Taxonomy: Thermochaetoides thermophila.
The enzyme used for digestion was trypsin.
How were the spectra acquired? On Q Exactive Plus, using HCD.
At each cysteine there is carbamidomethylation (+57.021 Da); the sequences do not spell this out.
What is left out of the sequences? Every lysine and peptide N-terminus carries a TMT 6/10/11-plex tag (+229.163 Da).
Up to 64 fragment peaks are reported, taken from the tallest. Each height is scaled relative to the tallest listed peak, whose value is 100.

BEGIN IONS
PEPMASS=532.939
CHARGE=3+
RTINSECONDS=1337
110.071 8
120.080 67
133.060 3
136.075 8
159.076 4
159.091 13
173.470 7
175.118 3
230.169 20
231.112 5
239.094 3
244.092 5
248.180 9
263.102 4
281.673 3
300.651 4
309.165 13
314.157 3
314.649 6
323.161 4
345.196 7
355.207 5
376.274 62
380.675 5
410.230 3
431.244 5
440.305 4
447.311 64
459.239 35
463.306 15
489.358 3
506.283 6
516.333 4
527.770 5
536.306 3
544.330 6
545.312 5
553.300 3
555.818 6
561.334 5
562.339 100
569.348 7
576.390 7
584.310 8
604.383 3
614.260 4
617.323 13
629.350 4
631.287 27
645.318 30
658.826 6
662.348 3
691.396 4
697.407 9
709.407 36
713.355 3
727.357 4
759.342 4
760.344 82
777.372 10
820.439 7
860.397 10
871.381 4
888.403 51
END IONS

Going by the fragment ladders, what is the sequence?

Converting the precursor at m/z 532.939 (3+) to neutral mass gives 1595.795 Da.

y series | from C-terminus | start H2O + H+ (19.018):
y1 376.274: +357.256 = K(+229.16)
y2 447.311: +71.037 = A
y3 562.339: +115.028 = a mass that would fit D
y4 709.407: +147.068 = F
Last y -> MH+ (whole peptide): 887.40 = a stretch that the mass alone does not identify

b fragments, read from the N-terminus, starting with one proton (1.007):
b1 345.196: +344.189 = D with the terminal +229.16
b2 459.239: +114.043 = N
b3 645.318: +186.079 = W
b4 760.344: +115.026 = D
b5 888.403: +128.059 = Q

These singly charged ions give only part of the sequence: DNWDQF[115.028]AK.

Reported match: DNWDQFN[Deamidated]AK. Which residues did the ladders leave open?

115.028: N[Deamidated], 115.027 by calculation
Its calculated mass is 1595.799 Da, and the precursor gives 1595.795.

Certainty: near certain, 99%
Annotated peaks: 120.080: imm. F; 159.091: imm. W; 230.169: intact tag; 244.092: internal-DQ; 263.102: internal-FN[Deamidated]; 281.673: y3++; 345.196: b1+; 355.207: y4++; 376.274: y1+; 431.244: a2+; 447.311: y2+; 459.239: b2+; 544.330: y3-H2O+; 545.312: y3-NH3+; 562.339: y3+; 617.323: a3+; 645.318: b3+; 691.396: y4-H2O+; 709.407: y4+; 760.344: b4+; 820.439: y5-NH3+; 871.381: b5-NH3+; 888.403: b5+